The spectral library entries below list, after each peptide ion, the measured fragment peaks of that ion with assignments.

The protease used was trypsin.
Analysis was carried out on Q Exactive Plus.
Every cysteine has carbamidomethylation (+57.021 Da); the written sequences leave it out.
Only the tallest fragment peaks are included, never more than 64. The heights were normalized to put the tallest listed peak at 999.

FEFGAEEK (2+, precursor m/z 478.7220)
120.081	999	imm(F)
129.102	56	y1-H2O
130.086	17	y1-NH3
147.112	47	y1
175.120	11	?
186.091	97	?
201.087	20	int. AE
205.098	39	int. FG
231.113	52	?
240.134	17	?
249.123	492	a2
258.108	41	int. GAE
258.145	75	y2-H2O
259.090	15	int. EE
274.187	19	?
276.131	20	?
276.139	20	?
276.158	98	y2
277.118	214	b2
330.132	11	int. AEE
377.185	14	?
387.193	29	y3-H2O
387.272	12	?
405.181	19	y7(2+)
469.775	17	?
476.237	48	y4
489.200	11	?
500.356	11	?
533.256	170	y5
534.214	18	?
628.422	16	?
662.312	13	y6-H2O
680.325	427	y6
791.364	22	y7-H2O
809.363	84	y7
810.386	18	?
ID confidence: very high, 99%